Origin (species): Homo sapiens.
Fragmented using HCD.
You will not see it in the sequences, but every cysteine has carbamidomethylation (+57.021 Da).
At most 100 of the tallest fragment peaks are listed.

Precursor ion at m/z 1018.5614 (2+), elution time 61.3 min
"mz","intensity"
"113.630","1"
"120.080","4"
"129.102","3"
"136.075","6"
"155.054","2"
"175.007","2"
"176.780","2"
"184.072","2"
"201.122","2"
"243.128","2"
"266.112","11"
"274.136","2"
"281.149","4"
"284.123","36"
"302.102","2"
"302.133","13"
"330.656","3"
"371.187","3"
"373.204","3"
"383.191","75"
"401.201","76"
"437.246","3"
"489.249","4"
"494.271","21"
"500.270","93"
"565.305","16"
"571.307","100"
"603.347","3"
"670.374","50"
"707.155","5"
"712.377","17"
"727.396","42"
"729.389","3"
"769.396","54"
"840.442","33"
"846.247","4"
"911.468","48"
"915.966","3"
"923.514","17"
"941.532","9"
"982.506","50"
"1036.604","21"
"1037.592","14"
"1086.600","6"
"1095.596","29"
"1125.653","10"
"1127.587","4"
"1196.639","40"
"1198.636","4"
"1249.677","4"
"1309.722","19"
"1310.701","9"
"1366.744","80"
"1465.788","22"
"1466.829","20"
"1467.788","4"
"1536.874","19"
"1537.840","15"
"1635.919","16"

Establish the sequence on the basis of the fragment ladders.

Neutral mass 2035.108 Da (precursor m/z 1018.5614, 2+).

Here is the y series, read from the C-terminus and starting from water plus a proton (19.018):
y2 281.149: +262.131 = a gap consistent with V + Y
y3 437.246: +156.097 = R
y4 494.271: +57.025 = G
y5 565.305: +71.034 = A
y6 712.377: +147.072 = F
y7 769.396: +57.019 = G
y8 840.442: +71.046 = A
y9 911.468: +71.026 = A
y10 982.506: +71.038 = A
y11 1095.596: +113.090 = L/I
y12 1196.639: +101.043 = T
y13 1309.722: +113.083 = L/I
y14 1366.744: +57.022 = G
y? 1635.919: +269.175 = a gap consistent with L/I + R
What remains between the final y ion and the whole peptide (MH+)? 400.20 = a gap of unknown composition

Take a proton (1.007) as the start and read the b series from the N-terminus:
b? 302.133: +301.126 = a gap consistent with D + W
b? 401.201: +99.068 = V
b? 500.270: +99.069 = V
b? 571.307: +71.037 = A
b? 670.374: +99.067 = V
b? 727.396: +57.022 = G
b? 941.532: +214.136 = a gap consistent with L/I + T
b? 1125.653: +184.121 = a gap consistent with A + L/I

That gives {301.126}VVAVGLTLAAAGFAGR{262.131}; these steps do not settle the rest. L = Leu or Ile.

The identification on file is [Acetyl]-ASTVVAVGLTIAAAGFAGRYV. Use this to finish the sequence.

301.126 Da is [Acetyl]-AST, whose residues add up to 301.127.
262.131 Da is YV, whose residues add up to 262.132.
Whole peptide: calculated 2035.110 Da, measured 2035.108.

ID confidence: high, 99%
Fragment assignments: [(120.080, "imm F"), (136.075, "imm Y"), (201.122, "int TV"), (274.136, "a3"), (281.149, "y2"), (284.123, "b3-18"), (302.133, "b3"), (373.204, "a4"), (383.191, "b4-18"), (401.201, "b4"), (437.246, "y3"), (494.271, "y4"), (500.270, "b5"), (565.305, "y5"), (571.307, "b6"), (670.374, "b7"), (712.377, "y6"), (727.396, "b8"), (769.396, "y7"), (840.442, "y8"), (911.468, "y9"), (923.514, "b10-18"), (941.532, "b10"), (982.506, "y10"), (1036.604, "b11-18"), (1095.596, "y11"), (1125.653, "b12"), (1196.639, "y12"), (1309.722, "y13"), (1366.744, "y14"), (1635.919, "y17")]